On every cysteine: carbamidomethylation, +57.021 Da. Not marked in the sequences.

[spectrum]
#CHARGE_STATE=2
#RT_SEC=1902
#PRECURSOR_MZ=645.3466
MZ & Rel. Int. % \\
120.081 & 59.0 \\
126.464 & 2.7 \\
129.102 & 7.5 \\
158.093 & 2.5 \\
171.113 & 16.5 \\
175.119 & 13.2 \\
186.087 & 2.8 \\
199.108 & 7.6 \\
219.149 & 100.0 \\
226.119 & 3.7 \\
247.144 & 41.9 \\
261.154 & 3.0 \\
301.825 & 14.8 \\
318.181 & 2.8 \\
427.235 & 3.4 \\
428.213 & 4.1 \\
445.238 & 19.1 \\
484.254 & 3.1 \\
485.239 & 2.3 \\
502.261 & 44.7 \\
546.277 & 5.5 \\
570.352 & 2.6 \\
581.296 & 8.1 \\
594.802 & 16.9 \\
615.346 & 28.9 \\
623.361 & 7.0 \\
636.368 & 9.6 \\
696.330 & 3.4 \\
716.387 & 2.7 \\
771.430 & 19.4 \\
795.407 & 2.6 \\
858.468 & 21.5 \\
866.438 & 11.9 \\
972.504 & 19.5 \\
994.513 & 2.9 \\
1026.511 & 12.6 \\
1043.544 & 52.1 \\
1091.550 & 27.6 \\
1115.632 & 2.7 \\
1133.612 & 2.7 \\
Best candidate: FVANSGVLGPSNK (99%)
Mods: none; Formula: C57H92N16O18; Calculated mass: 1288.6776 Da; Precursor error: +0.8 ppm; Bond coverage: 8 of 12; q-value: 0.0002; Species: Sordaria macrospora; Neutral mass: 1288.679 Da; Termini: one end was not made by the enzyme; Order not shown by the fragments: F1-V2, G6-V7, P10-S11, N12-K13
Annotated peaks: {"immonium F": 120.081, "y1-18": 129.102, "int. AN-28": 158.093, "int. VA": 171.113, "int. AN": 186.087, "a2": 219.149, "b2": 247.144, "y2": 261.154, "b3": 318.181, "y4-18": 427.235, "y4-17": 428.213, "y4": 445.238, "y5-18": 484.254, "y5-17": 485.239, "y5": 502.261, "y6": 615.346, "y8": 771.430, "y9": 858.468, "y10": 972.504, "y11-17": 1026.511, "y11": 1043.544}

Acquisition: Species sampled: Sordaria macrospora. Digestion enzyme: trypsin.